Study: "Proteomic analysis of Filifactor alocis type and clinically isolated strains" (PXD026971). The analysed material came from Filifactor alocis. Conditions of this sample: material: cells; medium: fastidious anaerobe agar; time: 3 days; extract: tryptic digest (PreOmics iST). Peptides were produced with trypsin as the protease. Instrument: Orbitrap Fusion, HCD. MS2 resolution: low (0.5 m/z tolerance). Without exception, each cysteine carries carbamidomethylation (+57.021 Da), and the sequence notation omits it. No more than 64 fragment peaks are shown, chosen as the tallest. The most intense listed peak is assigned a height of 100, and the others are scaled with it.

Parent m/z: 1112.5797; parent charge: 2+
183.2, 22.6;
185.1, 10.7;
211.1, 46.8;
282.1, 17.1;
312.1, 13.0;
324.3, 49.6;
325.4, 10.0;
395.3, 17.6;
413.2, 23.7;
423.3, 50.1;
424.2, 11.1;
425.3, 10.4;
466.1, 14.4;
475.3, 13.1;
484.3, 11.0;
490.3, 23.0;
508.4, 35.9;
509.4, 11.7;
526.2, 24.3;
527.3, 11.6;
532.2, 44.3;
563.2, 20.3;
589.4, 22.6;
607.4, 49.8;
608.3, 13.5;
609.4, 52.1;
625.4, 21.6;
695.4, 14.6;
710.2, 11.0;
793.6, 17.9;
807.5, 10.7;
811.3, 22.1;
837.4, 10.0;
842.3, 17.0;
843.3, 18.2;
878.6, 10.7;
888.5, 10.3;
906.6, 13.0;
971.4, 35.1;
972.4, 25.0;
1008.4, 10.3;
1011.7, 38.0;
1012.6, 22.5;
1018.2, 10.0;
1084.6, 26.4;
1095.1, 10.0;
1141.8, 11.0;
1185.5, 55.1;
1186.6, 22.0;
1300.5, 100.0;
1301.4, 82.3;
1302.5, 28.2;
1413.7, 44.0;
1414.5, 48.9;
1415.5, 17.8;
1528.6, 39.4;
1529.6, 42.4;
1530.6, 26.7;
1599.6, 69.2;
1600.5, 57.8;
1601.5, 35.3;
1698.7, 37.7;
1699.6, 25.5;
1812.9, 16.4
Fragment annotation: {"475.3": "y5", "532.2": "y6 +G", "695.4": "y7 +Y", "842.3": "y8 +F", "971.4": "y9 +E", "1084.6": "y10 +I", "1185.5": "y11 +T", "1300.5": "y12 +N(deam)", "1413.7": "y13 +I", "1528.6": "y14 +D", "1599.6": "y15 +A", "1698.7": "y16 +V", "1011.7": "y19++ +PIL", "413.2": "b4", "526.2": "b5 +L", "625.4": "b6 +V", "811.3": "b8 +AD", "1529.6": "b14", "185.1": "b2-H2O", "282.1": "b3-H2O", "395.3": "b4-H2O", "508.4": "b5-H2O", "607.4": "b6-H2O", "906.6": "y17++ or b9-H2O", "509.4": "b5-H2O 13C", "527.3": "b5 13C", "608.3": "b6-H2O 13C", "972.4": "y9 13C", "1186.6": "y11 13C", "1301.4": "y12 13C", "1530.6": "b14 13C", "1600.5": "y15 13C", "1699.6": "y16 13C"}
Leading candidate: TTPILVADIN(deam)TIEFYGGGSVR
Confidence: 98%
Alternatives: none
Share of listed intensity explained: 62%
Backbone bonds with an ion: 14 of 20
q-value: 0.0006
Protein match: Amidinotransferase family protein (HMPREF0389_00349, D6GRZ3)
Protein positions: 278-298
Organism: Filifactor alocis
Observed mass: 2223.145 Da